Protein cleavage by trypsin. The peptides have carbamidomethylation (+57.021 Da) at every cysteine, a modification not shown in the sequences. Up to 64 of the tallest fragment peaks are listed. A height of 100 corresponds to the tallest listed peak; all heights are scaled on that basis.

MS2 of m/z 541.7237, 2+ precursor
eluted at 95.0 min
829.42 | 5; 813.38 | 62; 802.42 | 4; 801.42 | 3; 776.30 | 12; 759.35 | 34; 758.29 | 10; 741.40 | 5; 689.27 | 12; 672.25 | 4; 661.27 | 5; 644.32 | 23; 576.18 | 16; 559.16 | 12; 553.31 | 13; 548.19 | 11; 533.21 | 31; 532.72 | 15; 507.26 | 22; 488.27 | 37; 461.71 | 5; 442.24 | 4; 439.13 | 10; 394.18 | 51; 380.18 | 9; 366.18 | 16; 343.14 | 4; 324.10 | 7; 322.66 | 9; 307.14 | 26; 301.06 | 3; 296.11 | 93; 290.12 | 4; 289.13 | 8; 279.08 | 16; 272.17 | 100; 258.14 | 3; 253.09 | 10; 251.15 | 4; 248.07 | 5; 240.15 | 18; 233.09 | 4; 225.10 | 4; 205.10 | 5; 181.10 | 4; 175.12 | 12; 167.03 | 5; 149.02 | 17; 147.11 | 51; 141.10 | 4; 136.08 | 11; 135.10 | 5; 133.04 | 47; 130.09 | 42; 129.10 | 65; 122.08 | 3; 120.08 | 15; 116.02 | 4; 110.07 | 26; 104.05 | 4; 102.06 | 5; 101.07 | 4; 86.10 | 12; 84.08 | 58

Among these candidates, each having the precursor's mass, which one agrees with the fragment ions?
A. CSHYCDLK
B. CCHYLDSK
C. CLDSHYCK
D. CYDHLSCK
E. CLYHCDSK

D
How many b and y ions match? 4 for A, 2 for B, 4 for C, 14 for D and 2 for E.

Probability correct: 0.99
Peak assignments: 296.11 is a2, 129.10 is y1-H2O, 84.08 is imm(K-NH3), 394.18 is y3, 147.11 is y1, 133.04 is a1, 130.09 is y1-NH3, 759.35 is y6, 533.21 is precursor-NH3++, 307.14 is y2, 110.07 is imm(H), 644.32 is y5, 507.26 is y4, 576.18 is b4, 366.18 is int(DHL), 532.72 is precursor-H2O++, 86.10 is imm(L/I), 689.27 is b5, 776.30 is b6, 136.08 is imm(Y), 548.19 is a4, 253.09 is int(DH), 439.13 is b3, 758.29 is b6-H2O, 380.18 is y6++, 322.66 is y5++, 289.13 is y2-H2O, 324.10 is b2, 461.71 is y7++, 248.07 is int(SC), 225.10 is int(DH-CO), 251.15 is int(HL), 290.12 is y2-NH3